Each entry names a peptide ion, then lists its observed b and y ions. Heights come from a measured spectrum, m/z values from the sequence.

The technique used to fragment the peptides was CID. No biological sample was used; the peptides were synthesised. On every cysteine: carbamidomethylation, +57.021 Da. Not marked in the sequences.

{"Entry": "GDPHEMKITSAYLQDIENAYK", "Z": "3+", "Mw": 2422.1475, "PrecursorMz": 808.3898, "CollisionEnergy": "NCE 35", "mass_to_charge": [310.176, 381.213, 407.167, 490.738, 495.256, 505.242, 536.210, 547.280, 548.758, 584.277, 624.299, 628.812, 664.330, 665.808, 667.250, 722.350, 737.383, 758.370, 786.380, 795.345, 814.912, 843.893, 852.410, 878.959, 900.435, 908.429, 944.480, 964.957, 980.468, 1009.477, 1021.978, 1057.497, 1077.530, 1093.552, 1096.509, 1139.028, 1167.546, 1256.616, 1327.653, 1330.610, 1414.685, 1443.694], "h": [91, 45, 23, 91, 205, 45, 68, 68, 68, 182, 250, 68, 45, 432, 159, 1000, 250, 205, 523, 45, 68, 205, 591, 114, 341, 91, 114, 182, 728, 227, 68, 318, 68, 341, 45, 364, 45, 136, 23, 68, 23, 45], "label": ["y2", "y3", "b4", "y8(2+)", "y4", "b9(2+)", "b5", "y9(2+)", "b10(2+)", "b11(2+)", "y5", "y10(2+)", "y11(2+)", "b12(2+)", "b6", "b13(2+)", "y6", "y13(2+)", "b14(2+)", "b7", "y14(2+)", "b15(2+)", "y7", "y15(2+)", "b16(2+)", "b8", "y16(2+)", "b17(2+)", "y8", "b9", "b18(2+)", "b19(2+)", "y18(2+)", "y9", "b10", "b20(2+)", "b11", "y10", "y11", "b12", "y12", "b13"]}

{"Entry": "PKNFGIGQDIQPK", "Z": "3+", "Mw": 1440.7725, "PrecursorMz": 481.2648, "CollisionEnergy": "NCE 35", "mass_to_charge": [147.113, 186.616, 226.155, 243.158, 244.166, 300.671, 329.190, 340.198, 357.700, 364.701, 372.224, 393.211, 421.730, 449.753, 485.308, 487.266, 535.785, 544.288, 551.798, 600.335, 648.341, 657.372, 714.393, 728.394, 785.415, 842.452, 957.479], "h": [10, 70, 50, 20, 340, 50, 330, 30, 110, 170, 120, 360, 300, 10, 30, 20, 140, 60, 20, 1000, 20, 600, 130, 80, 80, 20, 10], "label": ["y1", "y3(2+)", "b2", "y4(2+)", "y2", "y5(2+)", "b6(2+)", "b3", "b7(2+)", "y6(2+)", "y3", "y7(2+)", "b8(2+)", "y8(2+)", "y4", "b4", "b10(2+)", "b5", "y10(2+)", "y5", "b12(2+)", "b6", "b7", "y6", "y7", "b8", "b9"]}

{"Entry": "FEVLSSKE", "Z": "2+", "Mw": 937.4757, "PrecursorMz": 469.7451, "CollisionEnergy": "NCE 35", "mass_to_charge": [148.060, 276.155, 277.118, 331.690, 363.187, 376.187, 396.219, 450.219, 489.271, 563.304, 576.303, 662.372, 663.335, 791.415], "h": [50, 20, 780, 20, 90, 340, 50, 340, 100, 510, 40, 1000, 320, 190], "label": ["y1", "y2", "b2", "y6(2+)", "y3", "b3", "b7(2+)", "y4", "b4", "y5", "b5", "y6", "b6", "y7"]}

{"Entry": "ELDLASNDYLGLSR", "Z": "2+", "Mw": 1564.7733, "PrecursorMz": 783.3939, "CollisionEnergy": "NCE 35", "mass_to_charge": [262.151, 358.161, 375.235, 432.257, 471.245, 542.282, 545.341, 548.275, 604.817, 629.314, 662.331, 708.404, 743.357, 823.431, 858.384, 937.474, 1021.447, 1024.506, 1095.543, 1134.531, 1191.553, 1208.627, 1304.637, 1323.654, 1391.669], "h": [140, 70, 50, 420, 60, 180, 210, 10, 30, 60, 70, 140, 30, 170, 40, 260, 70, 1000, 550, 160, 40, 70, 120, 70, 30], "label": ["y2", "b3", "y3", "y4", "b4", "b5", "y5", "y10(2+)", "y11(2+)", "b6", "y12(2+)", "y6", "b7", "y7", "b8", "y8", "b9", "y9", "y10", "b10", "b11", "y11", "b12", "y12", "b13"]}

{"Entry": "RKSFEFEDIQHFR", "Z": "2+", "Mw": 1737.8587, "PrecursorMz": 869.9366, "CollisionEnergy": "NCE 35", "mass_to_charge": [285.203, 322.187, 459.246, 519.304, 587.305, 640.817, 648.346, 684.323, 700.389, 709.347, 782.881, 791.886, 795.415, 815.416, 924.457, 944.458, 1039.484, 1091.527, 1152.568, 1220.569, 1280.627, 1367.638, 1417.686, 1454.670, 1564.754, 1582.765], "h": [20, 20, 30, 10, 30, 20, 120, 10, 1000, 70, 110, 70, 50, 140, 130, 30, 950, 170, 40, 20, 100, 30, 30, 90, 70, 70], "label": ["b2", "y2", "y3", "b4", "y4", "b10(2+)", "b5", "y10(2+)", "y5", "b11(2+)", "b12(2+)", "y12(2+)", "b6", "y6", "b7", "y7", "b8", "y8", "b9", "y9", "b10", "y10", "b11", "y11", "b12", "y12"]}

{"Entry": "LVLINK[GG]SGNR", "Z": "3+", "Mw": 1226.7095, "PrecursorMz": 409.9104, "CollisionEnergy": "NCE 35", "mass_to_charge": [213.160, 326.244, 338.180, 346.183, 395.202, 398.258, 433.215, 439.328, 441.774, 451.744, 508.286, 557.820, 789.396], "h": [120, 20, 20, 30, 60, 20, 50, 20, 10, 80, 1000, 50, 10], "label": ["b2", "b3", "y5(2+)", "y3", "y6(2+)", "b6(2+)", "y4", "b4", "b7(2+)", "y7(2+)", "y8(2+)", "y9(2+)", "y6"]}

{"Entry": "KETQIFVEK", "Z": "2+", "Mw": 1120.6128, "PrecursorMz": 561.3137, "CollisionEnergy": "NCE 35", "mass_to_charge": [258.145, 276.155, 300.671, 359.193, 375.224, 423.740, 432.745, 487.251, 488.261, 497.266, 522.292, 600.335, 635.376, 747.404, 763.435, 846.472, 864.483, 975.515, 993.525], "h": [250, 140, 20, 70, 180, 10, 40, 130, 50, 60, 400, 130, 180, 170, 90, 360, 820, 420, 1000], "label": ["b2", "y2", "b5(2+)", "b3", "y3", "b7(2+)", "y7(2+)", "b4", "b8(2+)", "y8(2+)", "y4", "b5", "y5", "b6", "y6", "b7", "y7", "b8", "y8"]}

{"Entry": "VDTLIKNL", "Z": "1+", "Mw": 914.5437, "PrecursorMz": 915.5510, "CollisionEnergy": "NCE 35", "mass_to_charge": [316.150, 374.240, 429.234, 487.324, 542.318, 600.408, 670.413, 701.456, 784.456, 816.483], "h": [70, 470, 290, 190, 920, 50, 250, 890, 1000, 130], "label": ["b3", "y3", "b4", "y4", "b5", "y5", "b6", "y6", "b7", "y7"]}

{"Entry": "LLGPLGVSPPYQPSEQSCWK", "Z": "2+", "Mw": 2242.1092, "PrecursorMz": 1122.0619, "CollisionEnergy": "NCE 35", "mass_to_charge": [493.223, 494.334, 551.355, 580.255, 650.424, 708.313, 737.456, 753.838, 797.354, 834.508, 837.356, 980.467, 1008.978, 1021.441, 1065.520, 1094.625, 1149.499, 1222.683, 1312.563, 1406.768, 1409.615, 1506.668, 1535.810, 1593.700, 1663.869, 1692.769, 1749.790, 1750.901], "h": [30, 20, 30, 30, 170, 30, 200, 40, 20, 20, 20, 200, 530, 490, 40, 110, 50, 330, 10, 20, 60, 1000, 30, 650, 30, 40, 80, 90], "label": ["y3", "b5", "b6", "y4", "b7", "y5", "b8", "y12(2+)", "y13(2+)", "b9", "y6", "y17(2+)", "y18(2+)", "y8", "y19(2+)", "b11", "y9", "b12", "y10", "b14", "y11", "y12", "b15", "y13", "b16", "y14", "y15", "b17"]}

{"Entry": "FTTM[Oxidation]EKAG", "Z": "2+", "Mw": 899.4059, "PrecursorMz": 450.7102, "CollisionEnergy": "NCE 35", "mass_to_charge": [147.076, 249.123, 275.171, 326.652, 377.176, 404.214, 413.194, 551.249, 626.249, 652.297, 753.345, 754.344], "h": [97, 387, 32, 323, 97, 419, 452, 161, 32, 1000, 161, 194], "label": ["y2", "b2", "y3", "y6(2+)", "y7(2+)", "y4", "b7(2+)", "y5", "b5", "y6", "y7", "b6"]}

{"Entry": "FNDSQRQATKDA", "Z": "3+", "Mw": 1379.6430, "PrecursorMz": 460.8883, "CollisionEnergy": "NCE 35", "mass_to_charge": [217.616, 262.119, 374.672, 377.146, 395.214, 434.225, 438.702, 474.220, 502.760, 505.262, 560.273, 617.295, 633.320, 646.305], "h": [40, 110, 20, 40, 80, 70, 10, 10, 130, 50, 1000, 440, 20, 10], "label": ["y4(2+)", "b2", "b6(2+)", "b3", "y7(2+)", "y4", "b7(2+)", "b8(2+)", "y9(2+)", "y5", "y10(2+)", "y11(2+)", "y6", "b11(2+)"]}